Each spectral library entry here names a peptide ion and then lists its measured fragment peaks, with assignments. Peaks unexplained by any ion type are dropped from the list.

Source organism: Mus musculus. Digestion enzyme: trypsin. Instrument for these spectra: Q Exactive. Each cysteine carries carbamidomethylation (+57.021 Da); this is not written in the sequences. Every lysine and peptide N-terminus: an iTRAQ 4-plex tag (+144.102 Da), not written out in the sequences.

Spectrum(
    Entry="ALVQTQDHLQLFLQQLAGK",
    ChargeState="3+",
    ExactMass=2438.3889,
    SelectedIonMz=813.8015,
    peaks=[(101.071, 0.14, "Imm-Q"), (110.071, 0.97, "Imm-H"), (120.081, 0.47, "Imm-F"), (145.108, 0.35, "whole tag"), (188.151, 0.10, "a1"), (214.155, 0.09, "int. LQ-28"), (216.145, 0.25, "b1"), (223.156, 0.07, "int. HL-28"), (225.098, 0.17, "int. DH-28"), (233.165, 0.13, "int. LF-28"), (242.150, 0.29, "int. LQ"), (244.093, 0.09, "int. QD"), (251.150, 0.09, "int. HL"), (253.093, 0.10, "int. DH"), (257.124, 0.11, "int. QQ"), (261.159, 0.11, "int. LF"), (291.215, 1.00, "y1"), (301.235, 0.10, "a2"), (329.231, 0.55, "b2"), (348.236, 0.94, "y2"), (355.233, 0.07, "int. LQL"), (370.207, 0.12, "int. LQQ"), (389.218, 0.13, "int. QLF"), (400.304, 0.17, "a3"), (419.274, 0.84, "y3"), (428.299, 0.60, "b3"), (519.279, 0.99, "b8^2"), (532.358, 0.54, "y4"), (556.358, 0.41, "b4"), (575.821, 0.34, "b9^2"), (631.337, 0.07, "b10-17^2"), (639.398, 0.11, "b5-18"), (639.850, 0.76, "b10^2"), (643.391, 0.29, "y5-17"), (657.407, 0.14, "b5"), (660.419, 0.25, "y5"), (696.394, 0.27, "b11^2"), (767.456, 0.08, "b6-18"), (770.463, 0.08, "y12^2"), (771.449, 0.26, "y6-17"), (785.466, 0.11, "b6"), (788.477, 0.17, "y6"), (900.491, 0.83, "b7"), (901.566, 0.15, "y7"), (1009.556, 0.08, "a8"), (1037.552, 0.15, "b8"), (1048.629, 0.21, "y8"), (1161.716, 0.11, "y9")]
)
Certainty: 0.99

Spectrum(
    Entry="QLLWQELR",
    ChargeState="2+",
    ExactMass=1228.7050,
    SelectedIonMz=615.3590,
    peaks=[(101.071, 0.11, "Imm-Q"), (102.055, 0.13, "Imm-E"), (145.108, 0.76, "whole tag"), (158.092, 0.26, "y1-17"), (159.092, 0.45, "Imm-W"), (175.119, 1.00, "y1"), (245.172, 0.17, "a1"), (271.176, 0.17, "y2-17"), (273.168, 0.60, "b1"), (288.203, 0.72, "y2"), (386.253, 0.41, "b2"), (444.188, 0.11, "int. WQE"), (471.342, 0.10, "a3"), (499.337, 0.45, "b3"), (527.299, 0.08, "y4-18"), (528.278, 0.08, "y4-17"), (545.304, 0.19, "y4"), (606.847, 0.29, "p-17^2"), (685.418, 0.09, "b4"), (714.358, 0.09, "y5-17"), (731.385, 0.57, "y5"), (813.475, 0.11, "b5"), (844.468, 0.53, "y6"), (942.523, 0.09, "b6"), (957.554, 0.77, "y7")]
)
Certainty: 0.99

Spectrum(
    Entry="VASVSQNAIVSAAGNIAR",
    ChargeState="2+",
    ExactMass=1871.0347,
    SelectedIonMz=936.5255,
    peaks=[(112.087, 0.03, "Imm-R-17"), (145.108, 0.53, "whole tag"), (158.093, 0.11, "y1-17"), (169.097, 0.03, "int. SV-18"), (175.119, 0.57, "y1"), (186.087, 0.04, "int. NA"), (187.108, 0.04, "int. SV"), (216.098, 0.08, "int. SQ"), (216.182, 0.26, "a1"), (228.135, 0.03, "int. NI"), (229.129, 0.07, "y2-17"), (230.113, 0.03, "int. SAA"), (243.109, 0.08, "int. QN"), (244.177, 0.40, "b1"), (246.156, 0.08, "y2"), (285.154, 0.03, "int. GNI"), (287.220, 0.05, "a2"), (299.171, 0.09, "int. NAI"), (314.146, 0.09, "int. QNA"), (315.215, 0.22, "b2"), (330.140, 0.05, "int. SQN"), (356.193, 0.05, "int. AGNI"), (359.240, 0.06, "y3"), (374.252, 0.16, "a3"), (384.236, 1.00, "b3-18"), (401.178, 0.21, "int. SQNA"), (402.246, 0.64, "b3"), (427.228, 0.08, "int. QNAI"), (456.255, 0.10, "y4-17"), (473.320, 0.16, "a4"), (483.305, 0.45, "b4-18"), (501.316, 0.16, "b4"), (513.279, 0.04, "y5-17"), (530.303, 0.11, "y5"), (570.336, 0.18, "b5-18"), (588.349, 0.13, "b5"), (601.339, 0.11, "y6"), (672.378, 0.12, "y7"), (698.397, 0.06, "b6-18"), (716.407, 0.09, "b6"), (742.388, 0.03, "y8-17"), (759.410, 0.31, "y8"), (830.446, 0.15, "b7"), (858.479, 0.39, "y9"), (901.486, 0.20, "b8"), (971.563, 0.26, "y10"), (1014.570, 0.06, "b9"), (1042.601, 0.27, "y11"), (1139.620, 0.05, "y12-17"), (1156.642, 0.28, "y12"), (1267.672, 0.09, "y13-17"), (1284.702, 0.12, "y13"), (1353.729, 0.03, "y14-18"), (1354.707, 0.07, "y14-17"), (1371.733, 0.49, "y14"), (1470.800, 0.10, "y15"), (1557.839, 0.08, "y16"), (1628.877, 0.17, "y17")]
)
Certainty: 0.99

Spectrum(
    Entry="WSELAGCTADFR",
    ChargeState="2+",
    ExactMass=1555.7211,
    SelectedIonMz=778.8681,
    peaks=[(112.087, 0.01, "Imm-R-17"), (120.081, 0.06, "Imm-F"), (133.043, 0.02, "Imm-C(cam)"), (145.108, 0.17, "whole tag"), (158.093, 0.05, "y1-17"), (159.091, 0.02, "Imm-W"), (175.119, 0.19, "y1"), (217.082, 0.02, "int. SE"), (218.060, 0.01, "int. GC"), (288.119, 0.02, "int. TAD"), (289.097, 0.02, "int. AGC"), (303.194, 0.04, "a1"), (305.161, 0.10, "y2-17"), (319.107, 0.01, "int. GCT"), (322.187, 1.00, "y2"), (330.166, 0.02, "int. SEL"), (331.189, 0.14, "b1"), (390.226, 0.01, "a2"), (400.213, 0.01, "b2-18"), (402.179, 0.01, "int. LAGC"), (418.221, 0.04, "b2"), (420.187, 0.03, "y3-17"), (437.215, 0.02, "y3"), (448.150, 0.02, "int. CTAD"), (491.226, 0.01, "y4-17"), (508.252, 0.02, "y4"), (519.269, 0.07, "a3"), (529.254, 0.04, "b3-18"), (547.264, 0.27, "b3"), (592.273, 0.01, "y5-17"), (609.300, 0.02, "y5"), (632.354, 0.04, "a4"), (642.338, 0.01, "b4-18"), (660.349, 0.11, "b4"), (731.386, 0.05, "b5"), (769.330, 0.01, "y6"), (788.408, 0.02, "b6"), (809.325, 0.01, "y7-17"), (826.352, 0.08, "y7"), (897.389, 0.11, "y8"), (1010.474, 0.08, "y9"), (1139.517, 0.03, "y10"), (1226.548, 0.12, "y11")]
)
Certainty: 0.99

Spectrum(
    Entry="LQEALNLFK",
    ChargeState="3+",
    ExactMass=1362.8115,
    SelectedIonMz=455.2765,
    peaks=[(102.055, 0.04, "Imm-E"), (120.081, 0.23, "Imm-F"), (145.108, 0.14, "whole tag"), (157.134, 0.02, "int. AL-28"), (185.128, 0.01, "int. AL"), (200.139, 0.14, "int. LN-28"), (219.646, 0.02, "y2^2"), (228.134, 0.08, "int. LN"), (230.197, 0.06, "a1"), (240.098, 0.01, "int. QE-18"), (258.109, 0.03, "int. QE"), (258.193, 0.12, "b1"), (274.187, 0.02, "y1-17"), (291.215, 0.91, "y1"), (311.134, 0.03, "int. QEA-18"), (329.145, 0.07, "int. QEA"), (358.258, 0.02, "a2"), (375.202, 0.01, "int. NLF"), (386.252, 0.22, "b2"), (420.273, 0.01, "y2-18"), (438.283, 0.99, "y2"), (487.300, 0.10, "a3"), (498.265, 0.01, "b3-17"), (515.295, 0.83, "b3"), (533.354, 0.01, "y3-18"), (551.368, 0.18, "y3"), (558.337, 0.06, "a4"), (568.321, 0.05, "b4-18"), (569.303, 0.03, "b4-17"), (586.332, 1.00, "b4"), (648.384, 0.11, "y4-17"), (665.411, 0.11, "y4"), (671.422, 0.03, "a5"), (681.412, 0.01, "b5-18"), (699.416, 0.20, "b5"), (761.468, 0.03, "y5-17"), (785.463, 0.02, "a6"), (813.459, 0.15, "b6")]
)
Certainty: 0.99

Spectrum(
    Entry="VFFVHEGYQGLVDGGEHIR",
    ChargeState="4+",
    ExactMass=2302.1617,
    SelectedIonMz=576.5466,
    peaks=[(101.071, 0.06, "Imm-Q"), (102.055, 0.04, "Imm-E"), (110.071, 0.51, "Imm-H"), (120.081, 0.09, "Imm-F"), (136.076, 0.21, "Imm-Y"), (143.118, 0.06, "int. GL-28"), (145.109, 0.17, "whole tag"), (158.093, 0.06, "y1-17"), (171.113, 0.04, "int. GL"), (175.119, 0.37, "y1"), (186.088, 0.04, "int. QG"), (187.071, 0.03, "int. EG"), (187.108, 0.03, "int. VD-28"), (213.135, 0.09, "y3^2"), (215.103, 0.03, "int. VD"), (216.182, 0.05, "a1"), (244.177, 0.09, "b1"), (249.099, 0.04, "int. HE-18"), (251.151, 0.03, "int. HI"), (267.109, 0.05, "int. HE"), (268.651, 0.04, "y4-18^2"), (271.176, 0.03, "y2-17"), (288.203, 0.15, "y2"), (292.129, 0.04, "int. YQ"), (306.167, 0.07, "y5^2"), (324.130, 0.03, "int. HEG"), (334.677, 0.21, "y6^2"), (349.151, 0.07, "int. GYQ"), (381.152, 0.07, "int. GGEH"), (387.725, 0.25, "b5^2"), (391.246, 0.09, "b2"), (392.191, 0.10, "y7^2"), (406.172, 0.03, "int. GYQG"), (408.235, 0.06, "y3-17"), (425.262, 0.29, "y3"), (452.246, 0.27, "b6^2"), (480.757, 0.68, "b7^2"), (510.320, 0.11, "a3"), (538.315, 0.38, "b3"), (554.305, 0.08, "y4"), (562.288, 0.36, "b8^2"), (609.390, 0.05, "a4"), (611.328, 0.13, "y5"), (617.311, 0.04, "b9-18^2"), (626.319, 0.32, "b9^2"), (637.384, 0.39, "b4"), (645.823, 0.05, "b10-18^2"), (646.317, 0.10, "b10-17^2"), (650.341, 0.03, "y6-18"), (651.322, 0.07, "y6-17"), (654.829, 0.76, "b10^2"), (668.348, 0.78, "y6"), (711.373, 0.04, "b11^2"), (746.448, 0.03, "a5"), (765.364, 0.09, "y14^2"), (766.351, 0.10, "y7-17"), (774.446, 0.08, "b5"), (783.375, 1.00, "y7"), (864.430, 0.04, "y8-18"), (882.444, 0.31, "y8"), (903.488, 0.06, "b6"), (960.506, 0.05, "b7"), (995.526, 0.03, "y9"), (1052.550, 0.07, "y10"), (1123.573, 0.04, "b8")]
)
Certainty: 0.99